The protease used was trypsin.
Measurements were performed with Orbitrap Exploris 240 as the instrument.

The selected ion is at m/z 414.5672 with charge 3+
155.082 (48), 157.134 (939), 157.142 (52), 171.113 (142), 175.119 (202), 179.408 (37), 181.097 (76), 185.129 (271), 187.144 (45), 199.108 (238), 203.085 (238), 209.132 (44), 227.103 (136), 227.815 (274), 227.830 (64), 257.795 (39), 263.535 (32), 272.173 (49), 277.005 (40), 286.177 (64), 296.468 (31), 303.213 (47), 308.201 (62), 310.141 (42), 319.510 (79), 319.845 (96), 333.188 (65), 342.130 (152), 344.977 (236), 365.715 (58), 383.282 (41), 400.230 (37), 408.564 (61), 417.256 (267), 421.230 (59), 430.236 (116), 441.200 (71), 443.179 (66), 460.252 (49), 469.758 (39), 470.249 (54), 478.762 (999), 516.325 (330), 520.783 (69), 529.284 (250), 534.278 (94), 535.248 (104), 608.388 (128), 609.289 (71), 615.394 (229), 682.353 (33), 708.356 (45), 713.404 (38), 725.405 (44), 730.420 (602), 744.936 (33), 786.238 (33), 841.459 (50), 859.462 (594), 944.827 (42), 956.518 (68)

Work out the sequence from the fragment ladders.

Precursor record: m/z 414.5672 | charge 3+ | neutral mass 1240.680 Da.

y ladder as read from the C-terminus, with water plus a proton (19.018) as the base:
y1 175.119: +156.101 = R
y2 303.213: +128.094 = K
y3 417.256: +114.043 = N
y4 516.325: +99.069 = V
y5 615.394: +99.069 = V
y6 730.420: +115.026 = D
y7 859.462: +129.042 = E
y8 956.518: +97.056 = P
Step from the last y ion to MH+: 285.17 = an unread stretch

The b ladder begins at 1.007 (a proton) and is read from the N-terminus:
b2 185.129: +184.122 = maybe A + L/I; order not shown
b3 286.177: +101.048 = T

Combined: (184.122 Da)TPEDVVNKR. These steps give only the mass of each gap.

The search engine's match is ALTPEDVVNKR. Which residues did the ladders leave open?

AL accounts for the 184.122 gap (calc. 184.121).
The peptide's calculated mass is 1240.678 Da.

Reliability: high
Fragment assignments: y1 = 175.12, y2 = 303.21, y3 = 417.26, y3^2 = 209.13, y4 = 516.33, y5 = 615.39, y5^2 = 308.20, y6 = 730.42, y6^2 = 365.72, y7 = 859.46, y7^2 = 430.24, y8 = 956.52, y8^2 = 478.76, y8^3 = 319.51, y9^2 = 529.28, b2 = 185.13, b3 = 286.18, y3-NH3 = 400.23, y7-H2O = 841.46, y7-H2O^2 = 421.23, y8-H2O^2 = 469.76, y8-NH3^2 = 470.25, b6-H2O = 609.29, b7-H2O = 708.36, a2 = 157.13, prec-H2O^3 = 408.56, int(TP-CO) = 171.11, int(TP-H2O) = 181.10, int(TP) = 199.11, int(PE) = 227.10, int(PED) = 342.13, int(PEDV) = 441.20, int(TPED) = 443.18